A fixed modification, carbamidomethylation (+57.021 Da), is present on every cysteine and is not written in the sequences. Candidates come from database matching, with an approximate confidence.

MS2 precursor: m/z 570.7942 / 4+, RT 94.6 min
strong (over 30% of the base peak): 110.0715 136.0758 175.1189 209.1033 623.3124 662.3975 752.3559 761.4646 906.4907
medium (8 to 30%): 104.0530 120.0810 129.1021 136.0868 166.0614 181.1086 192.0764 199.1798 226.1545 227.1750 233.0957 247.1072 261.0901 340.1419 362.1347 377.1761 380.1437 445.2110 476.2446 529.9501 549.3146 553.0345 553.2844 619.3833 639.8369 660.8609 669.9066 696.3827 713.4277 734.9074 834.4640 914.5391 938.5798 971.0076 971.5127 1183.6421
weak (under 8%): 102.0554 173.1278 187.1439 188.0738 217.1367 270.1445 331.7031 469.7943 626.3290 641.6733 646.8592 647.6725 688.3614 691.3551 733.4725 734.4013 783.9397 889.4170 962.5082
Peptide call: AHMEGSTVVRPLLHEFVSDR
Posterior probability: 0.99
Could also be: none in contention
Bond coverage: 14 of 19; Protein's organism: Mus musculus; Observed mass: 2279.148 Da; Order not shown by the fragments: G5-S6, V9-L12, S18-D19
Peak annotations:
102.0554: imm E
104.0530: imm M
110.0715: imm H
120.0810: imm F
175.1189: y1
181.1086: a2
199.1798: int LL-28
209.1033: b2
227.1750: int LL
233.0957: int ME-28
261.0901: int ME
340.1419: b3
377.1761: y3
445.2110: y7(2+)
476.2446: y4
553.0345: y19(4+)
553.2844: b15(3+)
623.3124: y5
639.8369: b12(2+)
647.6725: y17(3+)
691.3551: y18(3+)
696.3827: b13(2+)
734.4013: y12(2+)
734.9074: y12(2+)+i
752.3559: y6
783.9397: y13(2+)
834.4640: y14(2+)
889.4170: y7
906.4907: y16(2+)
962.5082: y17-17(2+)
971.0076: y17(2+)
971.5127: y17(2+)+i

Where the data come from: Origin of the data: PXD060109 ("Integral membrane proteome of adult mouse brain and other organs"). The sample originates from Mus musculus. The sample: genotype: wild type; material: intestine; extract: integral membrane fraction (carbonate-extracted); time: adult. Protein cleavage by trypsin.